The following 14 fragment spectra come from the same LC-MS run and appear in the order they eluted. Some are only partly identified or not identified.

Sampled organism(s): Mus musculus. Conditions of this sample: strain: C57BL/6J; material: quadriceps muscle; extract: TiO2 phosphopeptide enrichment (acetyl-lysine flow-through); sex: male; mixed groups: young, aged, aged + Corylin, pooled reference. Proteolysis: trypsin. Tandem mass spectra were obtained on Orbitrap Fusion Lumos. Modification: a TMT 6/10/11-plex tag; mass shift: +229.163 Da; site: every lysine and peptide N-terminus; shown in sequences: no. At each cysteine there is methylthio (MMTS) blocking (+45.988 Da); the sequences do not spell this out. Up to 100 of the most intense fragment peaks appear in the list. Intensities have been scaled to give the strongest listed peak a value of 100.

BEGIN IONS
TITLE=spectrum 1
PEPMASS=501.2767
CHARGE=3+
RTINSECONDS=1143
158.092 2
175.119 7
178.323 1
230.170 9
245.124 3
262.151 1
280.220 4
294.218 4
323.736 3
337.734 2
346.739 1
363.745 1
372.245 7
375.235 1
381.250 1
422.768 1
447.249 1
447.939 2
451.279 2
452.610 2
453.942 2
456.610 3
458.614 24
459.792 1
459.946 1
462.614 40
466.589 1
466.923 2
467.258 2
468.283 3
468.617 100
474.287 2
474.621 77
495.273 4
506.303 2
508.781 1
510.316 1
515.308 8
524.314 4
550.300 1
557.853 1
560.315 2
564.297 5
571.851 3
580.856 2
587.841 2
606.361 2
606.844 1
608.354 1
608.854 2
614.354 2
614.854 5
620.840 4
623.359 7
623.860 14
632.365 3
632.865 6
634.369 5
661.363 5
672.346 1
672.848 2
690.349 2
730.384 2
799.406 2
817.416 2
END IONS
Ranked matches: {"KSS(ph)TGQISR": "90%", "KS(ph)STGQISR": "5%"}
Calculated mass: 1500.8067 Da
Peaks accounted for (best match):
prec-H3PO4+++: 468.617
intact tag: 230.170
b6-H3PO4++: 515.308
b3-H3PO4++: 372.245
y1: 175.119
y6: 661.363
b6++: 564.297
b7++: 620.840
b1++: 294.218
prec-H2O+++: 495.273
b7-H3PO4++: 571.851
y2-NH3: 245.124
y5: 560.315
b5-H3PO4++: 451.279
y1-NH3: 158.092
y8-H3PO4: 817.416
b2++: 337.734
y7-H3PO4: 730.384
b4-H3PO4++: 422.768
y3: 375.235
y2: 262.151

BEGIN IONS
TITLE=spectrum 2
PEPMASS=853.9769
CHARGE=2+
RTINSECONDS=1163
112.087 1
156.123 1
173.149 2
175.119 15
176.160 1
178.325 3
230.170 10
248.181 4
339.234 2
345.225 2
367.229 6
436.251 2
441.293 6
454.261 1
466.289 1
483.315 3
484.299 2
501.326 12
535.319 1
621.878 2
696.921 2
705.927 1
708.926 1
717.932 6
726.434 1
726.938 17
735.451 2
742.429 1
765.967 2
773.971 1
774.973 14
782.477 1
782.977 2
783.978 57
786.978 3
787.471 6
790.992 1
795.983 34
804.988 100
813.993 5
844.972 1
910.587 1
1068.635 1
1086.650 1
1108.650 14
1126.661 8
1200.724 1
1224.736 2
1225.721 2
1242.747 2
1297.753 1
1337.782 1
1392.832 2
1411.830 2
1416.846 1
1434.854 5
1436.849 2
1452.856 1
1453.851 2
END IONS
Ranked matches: {"HSVKT(ph)DGLRR": "95%"}
Calculated mass: 1705.9394 Da
Peaks accounted for:
prec-H3PO4++: 804.988
y1: 175.119
b6-H3PO4: 1108.650
y4: 501.326
intact tag: 230.170
b9-H3PO4++: 717.932
b1: 367.229
b9-H3PO4: 1434.854
y4-H2O: 483.315
y4-NH3: 484.299
b2-H2O: 436.251
a1: 339.234
y9-H3PO4: 1242.747
y9-H3PO4++: 621.878
b4: 910.587
b3-H2O: 535.319
immonium R-NH3: 112.087
prec-H2O++: 844.972
b2: 454.261

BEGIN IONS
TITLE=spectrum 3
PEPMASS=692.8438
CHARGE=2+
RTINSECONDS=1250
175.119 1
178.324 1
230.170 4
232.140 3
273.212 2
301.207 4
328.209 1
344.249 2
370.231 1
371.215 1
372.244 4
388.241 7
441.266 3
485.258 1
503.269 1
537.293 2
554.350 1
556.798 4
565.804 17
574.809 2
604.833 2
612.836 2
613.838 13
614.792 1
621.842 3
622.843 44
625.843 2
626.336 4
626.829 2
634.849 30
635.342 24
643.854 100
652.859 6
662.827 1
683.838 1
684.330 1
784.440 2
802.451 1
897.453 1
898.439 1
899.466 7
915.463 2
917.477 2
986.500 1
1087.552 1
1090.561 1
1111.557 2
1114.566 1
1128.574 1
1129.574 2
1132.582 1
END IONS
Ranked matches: {"AAS(ph)LTEDRGR": "90%", "AASLT(ph)EDRGR": "10%"}
Calculated mass: 1383.6710 Da
Peaks accounted for (best match):
prec-H3PO4++: 643.854
b7-H3PO4: 899.466
y3: 388.241
b2: 372.244
b9-H3PO4++: 556.798
b1: 301.207
intact tag: 230.170
y2: 232.140
b3-H3PO4: 441.266
b6-H3PO4: 784.440
y8-H3PO4: 915.463
a1: 273.212
a2: 344.249
prec-NH3++: 684.330
y9-H3PO4: 986.500
b4-H3PO4: 554.350
y4: 503.269
y1: 175.119
prec-H2O++: 683.838
y3-H2O: 370.231
y4-H2O: 485.258
y3-NH3: 371.215

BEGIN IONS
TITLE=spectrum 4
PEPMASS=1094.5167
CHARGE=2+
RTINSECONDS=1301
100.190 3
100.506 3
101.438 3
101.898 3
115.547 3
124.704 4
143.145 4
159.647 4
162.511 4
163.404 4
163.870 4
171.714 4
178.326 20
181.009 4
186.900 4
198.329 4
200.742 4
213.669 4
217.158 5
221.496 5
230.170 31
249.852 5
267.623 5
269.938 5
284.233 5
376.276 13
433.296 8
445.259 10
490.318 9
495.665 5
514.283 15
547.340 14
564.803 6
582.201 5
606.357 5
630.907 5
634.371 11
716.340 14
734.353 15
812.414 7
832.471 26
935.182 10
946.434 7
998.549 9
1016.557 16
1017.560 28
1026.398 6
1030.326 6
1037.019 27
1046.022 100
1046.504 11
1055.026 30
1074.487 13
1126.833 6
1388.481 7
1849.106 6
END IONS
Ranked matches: {"SQSSDT(ph)EQPSPTSGGGK": "60%", "SQS(ph)SDTEQPSPTSGGGK": "30%", "SQSS(ph)DTEQPSPTSGGGK": "10%"}
Peaks accounted for (best match):
intact tag: 230.170
y7: 832.471
y9: 1016.557
b5: 734.353
b3-H2O: 514.283
b5-H2O: 716.340
y4: 547.340
b8-H3PO4: 1074.487
y1: 376.276
y5: 634.371
b2: 445.259
y9-H2O: 998.549
y3: 490.318
y2: 433.296
b7-H3PO4: 946.434
b7-H2O: 1026.398

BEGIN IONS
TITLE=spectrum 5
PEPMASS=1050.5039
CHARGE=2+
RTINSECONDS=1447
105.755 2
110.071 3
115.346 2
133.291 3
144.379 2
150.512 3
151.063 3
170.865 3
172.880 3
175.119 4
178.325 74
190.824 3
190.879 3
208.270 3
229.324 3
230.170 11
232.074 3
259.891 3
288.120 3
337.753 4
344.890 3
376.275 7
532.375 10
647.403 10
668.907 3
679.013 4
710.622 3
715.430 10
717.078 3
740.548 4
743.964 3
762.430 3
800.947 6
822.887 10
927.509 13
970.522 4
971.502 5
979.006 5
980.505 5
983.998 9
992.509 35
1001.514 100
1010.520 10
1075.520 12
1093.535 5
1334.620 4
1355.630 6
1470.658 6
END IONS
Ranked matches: {"SRLEPDS(ph)EDDDRK": "99%"}
Calculated mass: 2098.9938 Da
Peaks accounted for:
prec-H3PO4++: 1001.514
b6: 927.509
y7-H3PO4: 1075.520
intact tag: 230.170
b4: 715.430
y2: 532.375
y3: 647.403
y1: 376.275
b11-H3PO4: 1470.658
b10-H3PO4: 1355.630
y4: 762.430

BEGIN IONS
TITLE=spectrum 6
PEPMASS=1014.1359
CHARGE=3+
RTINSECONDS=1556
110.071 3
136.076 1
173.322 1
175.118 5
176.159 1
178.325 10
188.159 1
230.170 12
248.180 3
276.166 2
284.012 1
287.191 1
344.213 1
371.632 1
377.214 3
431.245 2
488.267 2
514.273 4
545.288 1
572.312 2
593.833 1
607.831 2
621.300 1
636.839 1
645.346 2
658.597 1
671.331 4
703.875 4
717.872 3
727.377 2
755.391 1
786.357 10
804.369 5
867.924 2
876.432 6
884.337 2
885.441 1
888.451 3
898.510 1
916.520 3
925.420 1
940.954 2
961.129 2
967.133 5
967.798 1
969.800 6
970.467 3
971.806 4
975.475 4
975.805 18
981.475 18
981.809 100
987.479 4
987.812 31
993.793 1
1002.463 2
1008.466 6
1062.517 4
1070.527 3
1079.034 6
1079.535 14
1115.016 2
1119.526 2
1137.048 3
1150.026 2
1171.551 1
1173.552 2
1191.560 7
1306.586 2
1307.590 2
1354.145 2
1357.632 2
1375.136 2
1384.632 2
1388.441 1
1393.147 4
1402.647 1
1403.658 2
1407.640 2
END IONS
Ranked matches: {"GGSGGGS(ph)DKAGYTTDESSSSSLHTTR": "99%"}
Calculated mass: 3039.3824 Da
Peaks accounted for:
prec-H3PO4+++: 981.475
y18++ isotope: 1079.535
intact tag: 230.170
b8-H3PO4: 786.357
y11: 1191.560
prec-NH3+++: 1008.466
b15-H3PO4++: 876.432
y18++: 1079.034
y1: 175.118
y10: 1062.517
b7-H3PO4: 671.331
y4: 514.273
y3: 377.214
y8: 888.451
b12-H3PO4++: 717.872
y18-NH3++: 1070.527
immonium H: 110.071
b10-H3PO4++: 607.831
b16-H3PO4++: 940.954
y2: 276.166
y13: 1407.640
b9-H3PO4++: 572.312
y12 isotope: 1307.590
b4: 488.267
y11-H2O: 1173.552
b3: 431.245
b8: 884.337
b20-H3PO4++: 1115.016
y12: 1306.586
b9++: 621.300
b1: 287.191
b2: 344.213
b15++: 925.420
b5: 545.288
immonium Y: 136.076

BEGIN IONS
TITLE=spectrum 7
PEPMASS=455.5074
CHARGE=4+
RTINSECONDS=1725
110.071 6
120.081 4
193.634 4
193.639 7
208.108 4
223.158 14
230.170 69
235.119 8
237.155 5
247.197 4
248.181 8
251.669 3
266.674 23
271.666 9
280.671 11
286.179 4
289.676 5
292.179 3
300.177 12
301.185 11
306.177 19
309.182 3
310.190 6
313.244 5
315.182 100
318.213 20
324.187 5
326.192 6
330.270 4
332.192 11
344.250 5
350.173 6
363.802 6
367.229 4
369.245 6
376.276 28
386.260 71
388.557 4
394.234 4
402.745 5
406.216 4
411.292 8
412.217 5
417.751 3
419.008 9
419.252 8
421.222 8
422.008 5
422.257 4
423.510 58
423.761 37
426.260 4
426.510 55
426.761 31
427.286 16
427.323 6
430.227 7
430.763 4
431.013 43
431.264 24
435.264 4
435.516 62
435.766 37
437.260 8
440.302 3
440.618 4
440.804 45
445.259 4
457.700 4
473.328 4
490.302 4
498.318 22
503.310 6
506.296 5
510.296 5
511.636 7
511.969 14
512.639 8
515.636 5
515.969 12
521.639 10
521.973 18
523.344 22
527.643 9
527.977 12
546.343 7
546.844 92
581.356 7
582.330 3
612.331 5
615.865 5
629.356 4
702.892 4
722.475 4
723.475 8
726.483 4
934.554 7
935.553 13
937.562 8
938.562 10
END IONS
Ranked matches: {"RSSS(ph)PDKFK": "85%", "RSS(ph)SPDKFK": "10%"}
Calculated mass: 1818.0009 Da
Peaks accounted for (best match):
b4-H3PO4++: 315.182
y5++: 546.844
intact tag: 230.170
y3++: 440.804
prec-H3PO4++++: 431.013
y1: 376.276
prec-H3PO4++++ isotope: 431.264
y2: 523.344
y4++: 498.318
b3++: 280.671
b3-H2O++: 271.666
b6-H3PO4++: 421.222
b1++: 193.639
y6-H3PO4++: 581.356
b2++: 237.155
immonium F: 120.081
b4-H3PO4: 629.356

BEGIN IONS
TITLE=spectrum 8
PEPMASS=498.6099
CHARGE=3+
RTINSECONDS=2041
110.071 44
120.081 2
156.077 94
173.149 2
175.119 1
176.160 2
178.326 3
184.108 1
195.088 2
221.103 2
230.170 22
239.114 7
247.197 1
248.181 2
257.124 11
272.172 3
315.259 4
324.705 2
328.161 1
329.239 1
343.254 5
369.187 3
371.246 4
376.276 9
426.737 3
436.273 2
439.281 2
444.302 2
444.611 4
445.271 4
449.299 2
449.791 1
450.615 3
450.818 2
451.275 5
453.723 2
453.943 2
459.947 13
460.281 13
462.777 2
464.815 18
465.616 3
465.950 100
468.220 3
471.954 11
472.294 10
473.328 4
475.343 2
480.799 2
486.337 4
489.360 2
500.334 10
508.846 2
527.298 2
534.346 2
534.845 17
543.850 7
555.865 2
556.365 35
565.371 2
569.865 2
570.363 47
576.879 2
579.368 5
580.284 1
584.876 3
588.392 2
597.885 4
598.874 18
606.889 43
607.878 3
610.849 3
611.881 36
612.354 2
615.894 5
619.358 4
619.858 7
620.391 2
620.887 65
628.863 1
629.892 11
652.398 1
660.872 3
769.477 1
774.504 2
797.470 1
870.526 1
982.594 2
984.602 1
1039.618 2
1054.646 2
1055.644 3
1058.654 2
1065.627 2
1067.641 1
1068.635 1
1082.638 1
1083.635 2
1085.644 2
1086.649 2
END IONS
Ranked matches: {"LEVKAS(ph)ATH": "99%"}
Calculated mass: 1492.8056 Da
Peaks accounted for:
prec-H3PO4+++: 465.950
y1: 156.077
b8-H3PO4++: 620.887
b7-H3PO4++: 570.363
immonium H: 110.071
intact tag: 230.170
b4++: 464.815
b6-H3PO4++: 534.845
y2: 257.124
b2: 472.294
b5++: 500.334
y2-H2O: 239.114
b1: 343.254
a1: 315.259
y5-H3PO4: 468.220
b8-H2O++: 660.872
y7-H3PO4++: 462.777
y8-H3PO4++: 527.298
y6-NH3++: 453.723
a2: 444.302
y3: 328.161

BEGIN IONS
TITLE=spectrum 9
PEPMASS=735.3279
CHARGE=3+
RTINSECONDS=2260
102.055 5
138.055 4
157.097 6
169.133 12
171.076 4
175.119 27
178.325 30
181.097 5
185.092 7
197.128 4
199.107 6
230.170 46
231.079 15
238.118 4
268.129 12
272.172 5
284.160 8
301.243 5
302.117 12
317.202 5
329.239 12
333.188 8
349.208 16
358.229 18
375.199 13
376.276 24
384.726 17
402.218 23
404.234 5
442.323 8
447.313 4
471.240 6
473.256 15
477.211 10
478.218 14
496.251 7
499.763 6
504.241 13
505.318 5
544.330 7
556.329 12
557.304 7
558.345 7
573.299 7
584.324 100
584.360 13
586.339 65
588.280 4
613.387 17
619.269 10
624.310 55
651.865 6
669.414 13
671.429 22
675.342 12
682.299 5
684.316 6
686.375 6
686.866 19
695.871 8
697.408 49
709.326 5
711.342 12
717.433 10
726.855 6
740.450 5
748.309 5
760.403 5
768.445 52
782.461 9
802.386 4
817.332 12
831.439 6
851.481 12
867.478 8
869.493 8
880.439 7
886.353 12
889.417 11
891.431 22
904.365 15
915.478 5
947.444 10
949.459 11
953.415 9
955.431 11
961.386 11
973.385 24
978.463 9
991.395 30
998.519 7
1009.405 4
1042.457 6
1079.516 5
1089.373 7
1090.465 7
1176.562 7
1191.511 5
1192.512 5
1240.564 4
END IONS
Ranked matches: {"GAPEIAM(ox)TVSSS(ph)EDEAER": "80%", "GAPEIAM(ox)TVSS(ph)SEDEAER": "15%"}
Peaks accounted for (best match):
b4: 584.324
b6: 768.445
b5: 697.408
intact tag: 230.170
y9-H3PO4: 991.395
y1: 175.119
b2: 358.229
y8-H3PO4: 904.365
y4: 504.241
a5: 669.414
y3: 375.199
b7-CH4SO: 851.481
a4: 556.329
y7-H3PO4: 817.332
y5: 619.269
y9: 1089.373
y10-H3PO4: 1090.465
b8-H2O: 998.519
y11-H3PO4 isotope: 1192.512
a6: 740.450
y11-H3PO4: 1191.511
b7: 915.478
immonium E: 102.055
y6: 748.309

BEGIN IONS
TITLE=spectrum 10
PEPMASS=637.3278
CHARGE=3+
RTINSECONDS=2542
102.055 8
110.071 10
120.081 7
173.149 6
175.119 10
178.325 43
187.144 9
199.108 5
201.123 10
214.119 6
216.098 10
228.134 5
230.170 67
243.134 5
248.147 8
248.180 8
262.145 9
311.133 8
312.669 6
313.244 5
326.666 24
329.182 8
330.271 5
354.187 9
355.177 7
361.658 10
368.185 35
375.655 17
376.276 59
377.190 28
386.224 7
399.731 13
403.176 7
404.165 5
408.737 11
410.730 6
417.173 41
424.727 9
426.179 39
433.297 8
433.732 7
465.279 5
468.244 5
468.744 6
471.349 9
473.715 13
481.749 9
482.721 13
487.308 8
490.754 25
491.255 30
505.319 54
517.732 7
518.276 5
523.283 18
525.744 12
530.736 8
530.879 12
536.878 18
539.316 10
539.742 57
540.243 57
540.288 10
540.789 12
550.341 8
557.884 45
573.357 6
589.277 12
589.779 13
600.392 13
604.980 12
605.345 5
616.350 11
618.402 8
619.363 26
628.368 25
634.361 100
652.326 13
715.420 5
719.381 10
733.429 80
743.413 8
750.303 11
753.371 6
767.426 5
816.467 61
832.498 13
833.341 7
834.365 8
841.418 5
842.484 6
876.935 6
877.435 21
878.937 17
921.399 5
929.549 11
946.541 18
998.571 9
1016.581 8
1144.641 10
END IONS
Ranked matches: {"S(ph)SHETLNVVEEK": "65%", "SS(ph)HETLNVVEEK": "35%"}
Peaks accounted for (best match):
y3: 634.361
y4: 733.429
intact tag: 230.170
y1: 376.276
b7++ isotope: 540.243
b7++: 539.742
y2: 505.319
b5-H2O++: 417.173
b5++: 426.179
b7-H3PO4++ isotope: 491.255
b5-H3PO4++: 377.190
b7-H3PO4++: 490.754
b4-H3PO4++: 326.666
y6: 946.541
b3-H3PO4: 523.283
b4++: 375.655
b6++: 482.721
b6-H2O++: 473.715
y5: 832.498
b4-H3PO4: 652.326
b8++ isotope: 589.779
b8++: 589.277
b8-H3PO4++ isotope: 540.789
y3-H2O: 616.350
b4: 750.303
immonium H: 110.071
b8-H3PO4++: 540.288
b3-H3PO4++: 262.145
y2-H2O: 487.308
b7-H2O++: 530.736
immonium E: 102.055
b3++: 311.133
int. TLN: 329.182
b5-H2O: 833.341
b6-H3PO4++: 433.732
b2-H3PO4: 386.224
int. NV: 214.119
b5-H3PO4: 753.371
int. LN: 228.134
y4-H2O: 715.420

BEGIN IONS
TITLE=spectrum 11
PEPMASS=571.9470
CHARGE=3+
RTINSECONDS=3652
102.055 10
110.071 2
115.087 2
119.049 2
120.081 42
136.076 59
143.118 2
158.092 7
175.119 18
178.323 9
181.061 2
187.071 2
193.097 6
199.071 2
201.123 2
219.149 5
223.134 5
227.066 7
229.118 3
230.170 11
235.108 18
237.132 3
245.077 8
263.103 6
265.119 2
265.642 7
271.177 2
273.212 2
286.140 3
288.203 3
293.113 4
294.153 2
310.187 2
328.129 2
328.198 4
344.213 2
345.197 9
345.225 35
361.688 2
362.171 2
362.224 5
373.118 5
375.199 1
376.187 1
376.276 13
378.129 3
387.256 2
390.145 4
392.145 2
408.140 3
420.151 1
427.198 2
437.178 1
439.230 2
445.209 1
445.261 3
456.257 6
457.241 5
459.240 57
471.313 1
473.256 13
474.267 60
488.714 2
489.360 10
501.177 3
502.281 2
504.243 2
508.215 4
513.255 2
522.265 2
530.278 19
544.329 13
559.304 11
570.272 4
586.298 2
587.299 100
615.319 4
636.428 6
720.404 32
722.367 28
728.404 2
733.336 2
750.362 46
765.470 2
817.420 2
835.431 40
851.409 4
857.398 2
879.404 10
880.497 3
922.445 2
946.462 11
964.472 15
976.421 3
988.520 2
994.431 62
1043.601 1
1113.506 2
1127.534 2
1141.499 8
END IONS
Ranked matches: {"DQGGYEDFVEGLR": "99%"}
Calculated mass: 1712.8209 Da
Peaks accounted for:
b4: 587.299
b7: 994.431
y4: 474.267
immonium Y: 136.076
b5: 750.362
immonium F: 120.081
y7: 835.431
y3: 345.225
y6: 720.404
a5: 722.367
b3: 530.278
y1: 175.119
int. DF-CO: 235.108
y8: 964.472
b2: 473.256
a4: 559.304
intact tag: 230.170
y8-H2O: 946.462
b6: 879.404
immonium E: 102.055
b1: 345.197
b8: 1141.499
int. ED: 245.077
y1-NH3: 158.092
int. ED-H2O: 227.066
y4-H2O: 456.257
int. DF: 263.103
y4-NH3: 457.241
int. YE: 293.113
y3-NH3: 328.198
b4-NH3: 570.272
a6: 851.409
b7-H2O: 976.421
int. VE: 229.118
int. VEG: 286.140
int. YED: 408.140
y2: 288.203
a2: 445.261
y2-NH3: 271.177
y7-H2O: 817.420
int. VE-CO: 201.123
b5-NH3: 733.336
int. EDF: 392.145
int. YE-CO: 265.119
b3-NH3: 513.255
int. DFV: 362.171
y9: 1127.534
int. EG: 187.071
a8: 1113.506
a3: 502.281
int. FVE: 376.187

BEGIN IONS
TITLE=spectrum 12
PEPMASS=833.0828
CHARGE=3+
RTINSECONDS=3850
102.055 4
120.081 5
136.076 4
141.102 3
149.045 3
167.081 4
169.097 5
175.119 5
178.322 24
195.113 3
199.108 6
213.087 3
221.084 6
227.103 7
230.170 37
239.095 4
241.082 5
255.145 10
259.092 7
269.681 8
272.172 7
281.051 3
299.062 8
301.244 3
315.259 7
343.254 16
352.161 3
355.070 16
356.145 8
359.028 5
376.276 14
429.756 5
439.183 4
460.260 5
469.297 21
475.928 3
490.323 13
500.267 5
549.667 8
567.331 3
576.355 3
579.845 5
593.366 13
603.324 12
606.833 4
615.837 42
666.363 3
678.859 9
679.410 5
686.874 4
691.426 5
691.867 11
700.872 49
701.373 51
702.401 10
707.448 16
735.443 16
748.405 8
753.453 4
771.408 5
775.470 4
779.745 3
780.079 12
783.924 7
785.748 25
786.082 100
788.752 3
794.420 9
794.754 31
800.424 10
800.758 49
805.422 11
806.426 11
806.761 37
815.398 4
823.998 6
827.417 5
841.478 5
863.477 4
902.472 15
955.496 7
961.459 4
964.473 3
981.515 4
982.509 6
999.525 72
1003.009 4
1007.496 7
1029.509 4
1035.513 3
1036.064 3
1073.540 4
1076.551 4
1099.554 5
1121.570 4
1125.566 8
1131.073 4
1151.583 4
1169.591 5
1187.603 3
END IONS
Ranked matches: {"IFPDRLSGDTS(ph)PPTTPSFPR": "95%"}
Calculated mass: 2496.2253 Da
Peaks accounted for:
y9: 999.525
b11-H3PO4++ isotope: 701.373
b11-H3PO4++: 700.872
b9++: 615.837
intact tag: 230.170
b1: 343.254
y8: 902.472
b2: 490.323
y5: 603.324
y7 isotope: 806.426
y7: 805.422
prec-H3PO4+++: 800.424
b4: 702.401
y2-NH3: 255.145
y2: 272.172
a1: 315.259
y9++: 500.267
y11-H3PO4: 1169.591
y1: 175.119
b5-NH3: 841.478
b5++: 429.756
immonium F: 120.081
y9-H2O: 981.515
b9-H2O++: 606.833
b10++: 666.363

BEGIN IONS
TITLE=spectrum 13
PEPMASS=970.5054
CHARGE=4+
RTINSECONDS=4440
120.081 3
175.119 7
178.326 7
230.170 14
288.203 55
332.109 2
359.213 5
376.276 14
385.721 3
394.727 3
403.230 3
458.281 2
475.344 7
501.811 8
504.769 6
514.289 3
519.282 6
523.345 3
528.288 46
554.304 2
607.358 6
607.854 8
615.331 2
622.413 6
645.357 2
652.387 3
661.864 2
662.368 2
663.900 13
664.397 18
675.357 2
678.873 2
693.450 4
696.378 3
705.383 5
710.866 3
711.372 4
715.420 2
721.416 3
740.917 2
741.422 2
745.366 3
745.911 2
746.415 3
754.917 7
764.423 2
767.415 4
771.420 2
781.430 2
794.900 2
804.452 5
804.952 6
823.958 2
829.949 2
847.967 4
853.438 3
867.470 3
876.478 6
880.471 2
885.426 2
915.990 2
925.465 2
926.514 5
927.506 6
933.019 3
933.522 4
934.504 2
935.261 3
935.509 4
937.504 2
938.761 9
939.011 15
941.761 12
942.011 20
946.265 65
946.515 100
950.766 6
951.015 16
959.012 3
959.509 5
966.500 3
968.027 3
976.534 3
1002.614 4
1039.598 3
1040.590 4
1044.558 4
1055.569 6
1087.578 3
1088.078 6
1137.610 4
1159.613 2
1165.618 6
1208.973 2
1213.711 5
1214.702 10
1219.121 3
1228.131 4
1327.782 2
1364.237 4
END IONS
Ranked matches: {"EVSSRPST(ph)PGLSVVSGISATSEDIPNKIEDLR": "70%", "EVSSRPS(ph)TPGLSVVSGISATSEDIPNKIEDLR": "20%", "EVS(ph)SRPSTPGLSVVSGISATSEDIPNKIEDLR": "5%"}
Peaks accounted for (best match):
y2: 288.203
b8-H3PO4++: 528.288
y9++ isotope: 664.397
intact tag: 230.170
y9++: 663.900
y6++: 501.811
b13-H3PO4++: 754.917
y1: 175.119
b8-H3PO4: 1055.569
y18++ isotope: 1088.078
b16-H3PO4++: 876.478
y8++: 607.358
b14-H3PO4++ isotope: 804.952
b12-H3PO4++: 705.383
int. PNKIED: 926.514
b1: 359.213
y8: 1213.711
b14-H3PO4++: 804.452
y15++ isotope: 959.509
b23-H3PO4++: 1228.131
b17-H3PO4++ isotope: 933.522
b15-H3PO4++: 847.967
y6: 1002.614
b18-H3PO4++: 976.534
y18++: 1087.578
y3: 403.230
b17-H3PO4++: 933.019
b5++: 394.727
b5-H2O++: 385.721
y15++: 959.012
b12-H2O++: 745.366
y17+++: 696.378
b14++: 853.438
y10++: 721.416
b2: 458.281
b11-H3PO4++ isotope: 662.368
y5: 645.357
b16++: 925.465
b5-NH3: 771.420
int. KIED: 715.420
b13-H2O++: 794.900
b11-H3PO4++: 661.864
int. SED: 332.109

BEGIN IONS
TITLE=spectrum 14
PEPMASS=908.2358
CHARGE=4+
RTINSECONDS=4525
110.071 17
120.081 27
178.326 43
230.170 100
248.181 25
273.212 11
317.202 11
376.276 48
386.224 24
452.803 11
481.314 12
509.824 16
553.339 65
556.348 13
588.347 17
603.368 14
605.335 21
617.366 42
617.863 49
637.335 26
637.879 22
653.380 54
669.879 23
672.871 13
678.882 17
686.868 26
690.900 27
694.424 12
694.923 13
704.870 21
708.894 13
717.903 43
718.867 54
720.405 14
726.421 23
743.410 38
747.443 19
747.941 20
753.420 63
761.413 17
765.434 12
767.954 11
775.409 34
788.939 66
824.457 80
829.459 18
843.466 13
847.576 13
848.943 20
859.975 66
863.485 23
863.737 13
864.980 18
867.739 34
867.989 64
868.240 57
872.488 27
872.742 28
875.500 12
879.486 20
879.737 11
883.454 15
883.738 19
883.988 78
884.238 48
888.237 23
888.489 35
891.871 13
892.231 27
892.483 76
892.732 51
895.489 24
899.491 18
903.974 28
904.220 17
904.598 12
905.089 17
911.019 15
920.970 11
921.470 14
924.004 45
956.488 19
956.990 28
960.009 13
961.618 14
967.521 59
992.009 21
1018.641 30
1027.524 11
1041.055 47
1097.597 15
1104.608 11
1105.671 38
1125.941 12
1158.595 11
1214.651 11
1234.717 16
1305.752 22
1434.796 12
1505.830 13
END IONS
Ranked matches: {"SS(ph)M(ox)KTLAYLFSGAAAAAEAESGGGGGKK": "60%", "SSM(ox)KT(ph)LAYLFSGAAAAAEAESGGGGGKK": "20%", "S(ph)SM(ox)KTLAYLFSGAAAAAEAESGGGGGKK": "15%"}
Peaks accounted for (best match):
intact tag: 230.170
y14++: 824.457
prec-H3PO4++++ isotope: 883.988
prec-CH4SO++++ isotope: 892.483
y13++: 788.939
y15++: 859.975
y8++: 553.339
y12++: 753.420
y18++: 967.521
y10++: 653.380
b8++: 718.867
prec-CH4SO++++ 2nd isotope: 892.732
y9++: 617.863
y1: 376.276
prec-H3PO4++++ 2nd isotope: 884.238
y19++: 1041.055
y17++: 924.004
y11++: 717.903
y8: 1105.671
b9++: 775.409
y7: 1018.641
prec-NH3++++: 903.974
b13++ isotope: 956.990
immonium F: 120.081
prec-CH4SO++++: 892.231
b7++: 637.335
y16++: 895.489
b2-H3PO4: 386.224
b8-H3PO4++: 669.879
b9-H3PO4++: 726.421
y10: 1305.752
b14++: 992.009
b10++: 848.943
prec-H3PO4++++: 883.738
b13++: 956.488
b7-H3PO4++: 588.347
prec-NH3++++ isotope: 904.220
y7++: 509.824
y9: 1234.717
y20++: 1097.597
b11-H2O++: 883.454
b12++ isotope: 921.470
y6: 961.618
y11-H2O++: 708.894
b11-H3PO4++: 843.466
y12: 1505.830
y4: 847.576
y6++: 481.314
y11: 1434.796
y5: 904.598
b12++: 920.970
y22++: 1214.651
b15++: 1027.524
b1: 317.202
y5++: 452.803